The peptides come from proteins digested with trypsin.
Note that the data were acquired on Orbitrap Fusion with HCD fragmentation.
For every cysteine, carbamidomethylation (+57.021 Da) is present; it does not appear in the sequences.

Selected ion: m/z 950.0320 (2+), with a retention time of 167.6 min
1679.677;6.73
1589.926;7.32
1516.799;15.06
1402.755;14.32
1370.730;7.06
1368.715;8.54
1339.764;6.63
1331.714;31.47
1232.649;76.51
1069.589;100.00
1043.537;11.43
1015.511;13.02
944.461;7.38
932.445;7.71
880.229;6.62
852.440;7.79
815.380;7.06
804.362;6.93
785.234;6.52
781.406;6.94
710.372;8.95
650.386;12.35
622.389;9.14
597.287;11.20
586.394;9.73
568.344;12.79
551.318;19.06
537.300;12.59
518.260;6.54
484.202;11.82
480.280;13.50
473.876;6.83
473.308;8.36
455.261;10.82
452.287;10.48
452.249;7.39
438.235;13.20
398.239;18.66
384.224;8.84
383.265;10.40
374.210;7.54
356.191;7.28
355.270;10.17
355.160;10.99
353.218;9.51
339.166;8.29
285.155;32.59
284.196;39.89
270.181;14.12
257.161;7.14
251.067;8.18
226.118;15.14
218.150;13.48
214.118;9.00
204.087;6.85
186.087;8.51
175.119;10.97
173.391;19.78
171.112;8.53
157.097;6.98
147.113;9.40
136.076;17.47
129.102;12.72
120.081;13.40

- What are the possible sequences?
  #1 IGLVNAVYPQEELLAAAK 99%

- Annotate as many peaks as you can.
  129.102 = y1-H2O, 136.076 = imm(Y), 147.113 = y1, 171.112 = b2, 186.087 = int. NA, 214.118 = int. VN, 218.150 = y2, 226.118 = int. PQ, 270.181 = int. GLV, 284.196 = b3, 285.155 = int. VNA, 355.160 = int. PQE, 355.270 = a4, 383.265 = b4, 384.224 = int. GLVN, 398.239 = int. LVNA, 473.308 = y5, 480.280 = b5-NH3, 484.202 = int. PQEE, 551.318 = b6-NH3, 568.344 = b6, 586.394 = y6, 597.287 = int. PQEEL, 650.386 = b7-NH3, 710.372 = int. PQEELL, 1069.589 = y10, 1232.649 = y11, 1331.714 = y12, 1402.755 = y13, 1516.799 = y14

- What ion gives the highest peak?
  mz=1069.589; ion=y10; description=the last 10 residues (PQEELLAAAK), charge 1+